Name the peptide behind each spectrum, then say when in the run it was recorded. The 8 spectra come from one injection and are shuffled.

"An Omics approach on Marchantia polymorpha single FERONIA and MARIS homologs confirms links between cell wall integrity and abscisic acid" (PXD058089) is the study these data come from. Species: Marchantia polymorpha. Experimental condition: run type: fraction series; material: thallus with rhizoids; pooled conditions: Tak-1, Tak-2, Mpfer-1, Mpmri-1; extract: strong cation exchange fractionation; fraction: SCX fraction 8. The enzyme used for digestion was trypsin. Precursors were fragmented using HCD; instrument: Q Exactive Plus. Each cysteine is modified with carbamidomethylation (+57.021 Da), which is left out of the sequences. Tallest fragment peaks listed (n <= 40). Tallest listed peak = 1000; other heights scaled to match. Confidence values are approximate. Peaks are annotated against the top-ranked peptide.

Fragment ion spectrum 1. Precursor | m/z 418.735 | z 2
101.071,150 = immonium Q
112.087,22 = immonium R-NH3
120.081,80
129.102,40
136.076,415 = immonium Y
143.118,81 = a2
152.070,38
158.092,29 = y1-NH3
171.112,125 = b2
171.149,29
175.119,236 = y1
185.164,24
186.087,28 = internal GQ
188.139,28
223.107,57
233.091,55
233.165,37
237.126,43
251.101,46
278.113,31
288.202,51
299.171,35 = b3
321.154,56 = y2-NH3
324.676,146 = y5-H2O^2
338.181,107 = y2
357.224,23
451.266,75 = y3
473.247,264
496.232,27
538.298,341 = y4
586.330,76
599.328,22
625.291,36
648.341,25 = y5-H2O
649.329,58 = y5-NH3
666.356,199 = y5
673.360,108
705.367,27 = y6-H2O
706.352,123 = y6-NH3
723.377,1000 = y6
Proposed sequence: IGQSLYR
Certainty: 0.99
Runners-up: none in contention
Elution time: 33.9 minutes

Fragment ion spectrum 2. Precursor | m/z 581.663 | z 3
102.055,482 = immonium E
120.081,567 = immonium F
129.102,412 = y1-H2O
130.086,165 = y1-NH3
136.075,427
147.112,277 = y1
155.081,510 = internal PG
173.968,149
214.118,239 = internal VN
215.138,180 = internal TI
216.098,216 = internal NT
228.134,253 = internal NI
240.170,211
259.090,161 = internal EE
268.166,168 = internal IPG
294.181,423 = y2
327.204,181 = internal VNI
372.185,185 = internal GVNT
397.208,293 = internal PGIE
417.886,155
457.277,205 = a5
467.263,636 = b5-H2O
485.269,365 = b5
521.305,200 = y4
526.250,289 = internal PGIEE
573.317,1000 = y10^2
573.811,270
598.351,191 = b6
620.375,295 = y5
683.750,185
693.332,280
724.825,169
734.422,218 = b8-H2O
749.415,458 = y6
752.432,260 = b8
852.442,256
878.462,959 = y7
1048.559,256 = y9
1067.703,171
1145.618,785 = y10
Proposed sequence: LGVNTIPGIEEVNIFK
Certainty: 0.99
Runners-up: none in contention
Elution time: 91.6 minutes

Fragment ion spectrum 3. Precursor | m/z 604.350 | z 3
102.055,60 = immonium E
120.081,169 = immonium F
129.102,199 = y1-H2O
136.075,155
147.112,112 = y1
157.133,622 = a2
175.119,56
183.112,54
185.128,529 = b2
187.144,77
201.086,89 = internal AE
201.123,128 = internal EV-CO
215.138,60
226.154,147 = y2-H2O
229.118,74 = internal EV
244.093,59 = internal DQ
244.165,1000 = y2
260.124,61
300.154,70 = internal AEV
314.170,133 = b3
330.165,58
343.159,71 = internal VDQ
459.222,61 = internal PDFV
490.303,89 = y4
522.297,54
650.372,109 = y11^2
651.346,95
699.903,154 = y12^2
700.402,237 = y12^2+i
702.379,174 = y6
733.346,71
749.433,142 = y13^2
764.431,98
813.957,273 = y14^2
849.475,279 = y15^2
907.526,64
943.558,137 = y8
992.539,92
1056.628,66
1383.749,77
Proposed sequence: LAEVVDQIKLPDFVPK
Certainty: 0.99
Runners-up: none in contention
Elution time: 87.0 minutes

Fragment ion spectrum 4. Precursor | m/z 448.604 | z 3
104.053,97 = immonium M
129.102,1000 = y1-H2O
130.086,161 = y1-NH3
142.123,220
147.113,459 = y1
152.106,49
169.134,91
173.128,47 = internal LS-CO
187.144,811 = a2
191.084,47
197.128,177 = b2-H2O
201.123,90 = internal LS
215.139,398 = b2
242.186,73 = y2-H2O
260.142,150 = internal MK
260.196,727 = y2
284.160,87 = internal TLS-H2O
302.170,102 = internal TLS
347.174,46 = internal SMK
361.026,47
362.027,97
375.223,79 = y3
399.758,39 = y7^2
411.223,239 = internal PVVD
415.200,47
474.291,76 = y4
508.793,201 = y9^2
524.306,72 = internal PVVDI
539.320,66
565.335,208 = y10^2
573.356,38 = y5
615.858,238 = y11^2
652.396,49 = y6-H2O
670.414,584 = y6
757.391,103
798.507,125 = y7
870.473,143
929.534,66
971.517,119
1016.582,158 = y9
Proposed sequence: ITLSMKPVVDIK
Certainty: 0.99
Runners-up: none in contention
Elution time: 75.4 minutes

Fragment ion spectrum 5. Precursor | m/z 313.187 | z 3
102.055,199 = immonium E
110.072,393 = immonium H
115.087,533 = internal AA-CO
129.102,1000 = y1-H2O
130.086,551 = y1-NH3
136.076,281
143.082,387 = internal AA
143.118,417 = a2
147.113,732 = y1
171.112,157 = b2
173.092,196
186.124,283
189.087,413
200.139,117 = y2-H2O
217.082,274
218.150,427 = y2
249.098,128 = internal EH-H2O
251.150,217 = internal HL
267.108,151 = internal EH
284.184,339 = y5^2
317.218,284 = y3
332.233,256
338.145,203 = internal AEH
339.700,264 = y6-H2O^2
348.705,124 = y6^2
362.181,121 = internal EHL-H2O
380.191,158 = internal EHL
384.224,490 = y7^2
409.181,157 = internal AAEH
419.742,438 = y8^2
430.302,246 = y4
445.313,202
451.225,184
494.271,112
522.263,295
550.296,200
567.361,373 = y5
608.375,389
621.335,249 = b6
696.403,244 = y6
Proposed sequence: VAAEHLVAK
Certainty: 0.99
Runners-up: none in contention
Elution time: 21.5 minutes

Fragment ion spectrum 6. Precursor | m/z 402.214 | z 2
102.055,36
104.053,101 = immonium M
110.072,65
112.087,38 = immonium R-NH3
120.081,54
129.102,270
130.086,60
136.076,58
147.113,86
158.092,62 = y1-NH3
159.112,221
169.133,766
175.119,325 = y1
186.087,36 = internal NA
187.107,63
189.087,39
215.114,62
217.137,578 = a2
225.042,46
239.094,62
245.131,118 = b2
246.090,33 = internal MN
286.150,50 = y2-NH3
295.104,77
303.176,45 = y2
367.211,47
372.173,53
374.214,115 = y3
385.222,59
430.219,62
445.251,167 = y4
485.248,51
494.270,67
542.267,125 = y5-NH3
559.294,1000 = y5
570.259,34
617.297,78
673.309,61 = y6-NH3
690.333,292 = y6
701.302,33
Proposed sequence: LMNAAQR
Certainty: 0.99
Runners-up: none in contention
Elution time: 15.3 minutes

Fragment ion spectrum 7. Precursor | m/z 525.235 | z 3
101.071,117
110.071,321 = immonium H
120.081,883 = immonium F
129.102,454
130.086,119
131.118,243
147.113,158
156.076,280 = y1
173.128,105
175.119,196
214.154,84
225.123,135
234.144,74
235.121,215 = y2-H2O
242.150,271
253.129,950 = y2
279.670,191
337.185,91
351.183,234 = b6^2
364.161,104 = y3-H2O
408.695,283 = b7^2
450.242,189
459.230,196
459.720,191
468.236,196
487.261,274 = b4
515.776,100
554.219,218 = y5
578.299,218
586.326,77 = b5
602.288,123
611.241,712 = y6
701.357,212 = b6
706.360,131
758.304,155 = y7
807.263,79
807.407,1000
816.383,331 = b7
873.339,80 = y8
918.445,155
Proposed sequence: RKSDVDDFGGDEPH
Certainty: 0.99
Runners-up: none in contention
Another precursor seems to contribute: IQTQQGFAR/2 at m/z 524.78, with 175.119 y1, 242.150 b2, 450.242 y4, 578.299 y5, 706.360 y6, 807.407 y7
Elution time: 28.9 minutes

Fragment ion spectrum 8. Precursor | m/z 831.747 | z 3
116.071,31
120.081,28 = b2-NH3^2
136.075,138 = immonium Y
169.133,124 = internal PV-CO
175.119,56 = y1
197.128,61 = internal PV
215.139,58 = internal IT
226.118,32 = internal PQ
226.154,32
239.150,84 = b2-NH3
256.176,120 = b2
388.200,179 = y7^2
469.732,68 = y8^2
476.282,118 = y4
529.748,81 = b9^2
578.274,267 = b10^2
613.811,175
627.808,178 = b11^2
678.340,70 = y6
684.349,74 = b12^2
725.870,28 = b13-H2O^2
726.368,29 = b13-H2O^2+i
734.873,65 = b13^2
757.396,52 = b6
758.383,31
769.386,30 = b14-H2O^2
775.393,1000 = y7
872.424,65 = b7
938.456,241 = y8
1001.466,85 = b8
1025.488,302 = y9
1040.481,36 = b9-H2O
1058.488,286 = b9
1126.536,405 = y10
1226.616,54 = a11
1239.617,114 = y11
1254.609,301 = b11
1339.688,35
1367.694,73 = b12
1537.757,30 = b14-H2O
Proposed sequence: VRPQFEDEGPVITSYPSDSTIR
Certainty: 0.99
Runners-up: none in contention
Elution time: 74.6 minutes